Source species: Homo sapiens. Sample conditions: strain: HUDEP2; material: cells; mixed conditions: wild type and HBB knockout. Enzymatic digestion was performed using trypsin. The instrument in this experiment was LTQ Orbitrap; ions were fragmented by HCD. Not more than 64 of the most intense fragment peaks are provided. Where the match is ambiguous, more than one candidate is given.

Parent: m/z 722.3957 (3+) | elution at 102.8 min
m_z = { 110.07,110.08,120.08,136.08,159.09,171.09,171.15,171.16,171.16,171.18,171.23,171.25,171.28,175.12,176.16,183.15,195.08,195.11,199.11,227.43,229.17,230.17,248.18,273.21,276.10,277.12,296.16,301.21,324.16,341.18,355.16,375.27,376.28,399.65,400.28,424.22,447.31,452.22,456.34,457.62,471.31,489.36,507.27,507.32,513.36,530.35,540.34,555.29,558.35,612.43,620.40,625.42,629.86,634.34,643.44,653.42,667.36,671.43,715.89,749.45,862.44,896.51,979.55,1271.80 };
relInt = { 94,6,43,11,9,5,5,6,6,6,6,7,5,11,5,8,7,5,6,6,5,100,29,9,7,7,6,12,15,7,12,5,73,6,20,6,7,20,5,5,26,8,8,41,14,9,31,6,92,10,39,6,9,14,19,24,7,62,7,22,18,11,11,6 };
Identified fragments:
mz,ion
376.28,y1
507.32,y2
620.40,y3
749.45,y4
896.51,y5
301.21,b1
400.28,b2
471.31,b3
558.35,b4
671.43,b5
979.55,y6-CH4SO
540.34,b4-H2O
653.42,b5-H2O
273.21,a1
530.35,a4
643.44,a5
195.11,int(PP)
276.10,int(QM(ox))
277.12,int(FE)
324.16,int(PPE)
355.16,int(PEQ)
452.22,int(PPEQ)
120.08,immonium F
230.17,intact tag
Call: (tmt)-AVASLPPEQM(ox)FELMK(tmt)
Estimated confidence: confident, 99%
Mods: a TMT 6/10/11-plex tag on the N-terminus, oxidation on M10 and a TMT 6/10/11-plex tag on K15
Error: -1.2 ppm
Bonds covered: 10 of 14
Observed mass: 2164.165 Da
Order not fixed by the main ion series: P6-M10